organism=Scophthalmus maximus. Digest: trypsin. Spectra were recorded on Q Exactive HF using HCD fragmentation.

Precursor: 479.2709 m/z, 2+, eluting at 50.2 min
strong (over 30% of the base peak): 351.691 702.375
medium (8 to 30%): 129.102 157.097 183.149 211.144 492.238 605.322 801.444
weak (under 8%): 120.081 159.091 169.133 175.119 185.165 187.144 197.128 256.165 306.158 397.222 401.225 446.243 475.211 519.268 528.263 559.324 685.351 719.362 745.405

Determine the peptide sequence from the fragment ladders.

At charge 2+, a precursor m/z of 479.2709 gives a neutral mass of 956.527 Da.

y-ion ladder, read starting at the C-terminus, from H2O plus a proton (19.018):
y1 175.119: +156.101 = R
y2 306.158: +131.039 = M
y3 492.238: +186.080 = W
y4 605.322: +113.084 = L/I
y5 702.375: +97.053 = P
y6 801.444: +99.069 = V
Taking the last y ion from MH+ leaves 156.09 = a gap that could be R, or G + V

Start at 1.007 (a proton) and follow the b series from the N-terminus:
b 157.097: +156.090 = a gap that could be R, or G + V
b 256.165: +99.068 = V

These steps get as far as {156.090}VPLWMR, leaving the gaps open. L = Leu or Ile.

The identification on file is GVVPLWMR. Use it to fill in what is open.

The gap of 156.090 is GV, calculated 156.090.
Its calculated mass is 956.527 Da, and the precursor gives 956.527.

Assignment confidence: 99%
Peak assignments:
702.375	y5
351.691	y5++
157.097	b2
129.102	a2
492.238	y3
605.322	y4
211.144	int(PL)
183.149	int(PL-CO)
801.444	y6
256.165	b3
175.119	y1
401.225	y6++
685.351	y5-NH3
397.222	int(PLW)
159.091	imm W
306.158	y2
475.211	y3-NH3
197.128	int(VP)
169.133	int(VP-CO)
528.263	int(PLWM)